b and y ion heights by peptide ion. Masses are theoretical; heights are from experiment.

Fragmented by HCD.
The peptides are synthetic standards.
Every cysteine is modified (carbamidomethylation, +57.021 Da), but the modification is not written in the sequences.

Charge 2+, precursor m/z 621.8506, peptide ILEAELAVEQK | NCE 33
147.113 24 y1
227.175 63 b2
275.171 27 y2
356.218 16 b3
404.214 30 y3
427.255 5 b4
503.282 40 y4
556.298 6 b5
574.320 38 y5
687.404 35 y6
816.446 27 y7
839.487 2 b8
887.483 64 y8
1016.526 100 y9
1129.610 25 y10

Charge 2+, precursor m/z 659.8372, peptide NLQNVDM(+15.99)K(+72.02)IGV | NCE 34
118.086 33 y1
175.108 95 y2
228.134 64 b2
288.192 19 y3
356.193 65 b3
470.236 61 b4
569.304 100 b5
684.331 23 b6
831.367 65 b7
1031.483 32 b8

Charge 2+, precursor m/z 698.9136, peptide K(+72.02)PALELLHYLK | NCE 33
147.113 40 y1
260.197 31 y2
298.176 44 b2
369.213 100 b3
423.260 35 y3
482.297 15 b4
487.787 65 b8^2+
514.811 5 y8^2+
560.319 59 y4
569.319 22 b9^2+
598.856 69 y10^2+
611.340 12 b5
625.861 4 b10^2+
673.403 25 y5
724.424 14 b6
786.487 26 y6
837.508 35 b7
915.530 59 y7
974.567 20 b8
1028.614 56 y8
1099.651 69 y9
1137.630 9 b9
1196.704 84 y10

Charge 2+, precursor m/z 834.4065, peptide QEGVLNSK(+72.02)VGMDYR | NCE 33
175.119 20 y1
258.108 15 b2
315.130 17 b3
338.182 100 y2
414.198 12 b4
453.209 8 y3
584.250 3 y4
641.271 47 y5
740.340 36 y6
940.456 19 y7
1027.488 44 y8
1141.531 70 y9
1254.615 62 y10
1353.683 7 y11
1410.705 35 y12
1539.747 3 y13

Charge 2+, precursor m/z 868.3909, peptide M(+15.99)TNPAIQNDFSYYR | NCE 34
175.119 24 y1
249.090 81 b2
338.182 12 y2
363.133 27 b3
460.186 7 b4
501.246 5 y3
531.223 9 b5
588.278 13 y4
644.307 4 b6
687.328 16 y11^2+
735.346 41 y5
850.373 13 y6
964.416 30 y7
1092.474 73 y8
1205.559 49 y9
1276.596 22 y10
1373.648 100 y11
1487.691 13 y12

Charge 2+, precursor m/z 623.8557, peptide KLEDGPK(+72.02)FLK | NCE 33
147.113 30 y1
242.186 17 b2
260.197 24 y2
371.229 10 b3
407.265 23 y3
420.727 8 b7^2+
486.256 23 b4
494.261 2 b8^2+
503.266 1 y8^2+
543.277 3 b5
559.808 1 y9^2+
607.381 4 y4
640.330 4 b6
704.434 16 y5
761.456 82 y6
840.446 24 b7
876.483 43 y7
987.515 56 b8
1005.525 100 y8
1100.599 17 b9
1118.609 86 y9

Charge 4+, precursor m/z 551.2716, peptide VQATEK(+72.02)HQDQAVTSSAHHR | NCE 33
175.119 18 y1
228.134 48 b2
312.178 22 y2
398.196 28 y7^2+
449.237 26 y3
520.274 22 y4
607.306 25 y5
635.305 9 y16^3+
658.984 15 y17^3+
668.821 11 y12^2+
694.338 53 y6
737.351 18 y13^2+
795.386 100 y7
894.454 34 y8
965.491 15 y9

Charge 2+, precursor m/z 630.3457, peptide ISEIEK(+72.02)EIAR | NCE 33
175.119 24 y1
201.123 19 b2
246.156 17 y2
330.166 27 b3
344.703 2 y5^2+
359.240 16 y3
409.224 3 y6^2+
443.250 7 b4
465.766 7 y7^2+
488.283 29 y4
572.293 3 b5
573.804 1 y9^2+
688.399 53 y5
772.409 1 b6
817.441 100 y6
901.451 1 b7
930.525 66 y7
1059.568 54 y8
1146.600 94 y9

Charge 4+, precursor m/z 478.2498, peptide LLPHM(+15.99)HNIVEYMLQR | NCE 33
175.119 40 y1
208.634 9 y3^2+
227.175 20 b2
303.178 46 y2
416.262 100 y3
430.216 39 b7^2+
486.758 31 b8^2+
536.292 9 b9^2+
547.302 33 y4
600.813 12 b10^2+
682.345 6 b11^2+
710.365 8 y5
839.408 12 y6
938.476 12 y7
972.508 7 b8

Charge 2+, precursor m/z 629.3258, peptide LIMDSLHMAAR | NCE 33
175.119 17 y1
227.175 25 b2
246.156 2 y2
293.150 7 y5^2+
317.193 7 y3
349.692 1 y6^2+
358.216 2 b3
393.208 6 y7^2+
448.234 17 y4
450.721 8 y8^2+
473.243 2 b4
516.242 27 y9^2+
560.275 2 b5
572.784 10 y10^2+
585.293 31 y5
698.377 10 y6
785.409 28 y7
810.418 3 b7
900.436 39 y8
941.458 1 b8
1031.476 100 y9
1144.560 4 y10

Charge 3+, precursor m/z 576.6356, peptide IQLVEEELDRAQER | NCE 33
175.119 40 y1
242.150 36 b2
304.162 6 y2
330.183 11 y5^2+
444.238 10 y7^2+
508.760 8 y8^2+
573.281 14 y9^2+
637.802 13 y10^2+
659.358 8 y5
687.336 41 y11^2+
743.878 100 y12^2+
807.908 16 y13^2+

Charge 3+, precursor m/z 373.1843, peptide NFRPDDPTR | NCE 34
175.119 52 y1
187.113 15 y3^2+
244.627 1 y4^2+
258.140 1 b4^2+
262.119 1 b2
276.167 24 y2
350.667 3 y6^2+
373.219 100 y3
418.220 1 b3
428.717 4 y7^2+
488.246 6 y4
502.251 3 y8^2+
515.273 1 b4
603.273 4 y5
630.299 1 b5
700.326 6 y6
745.326 1 b6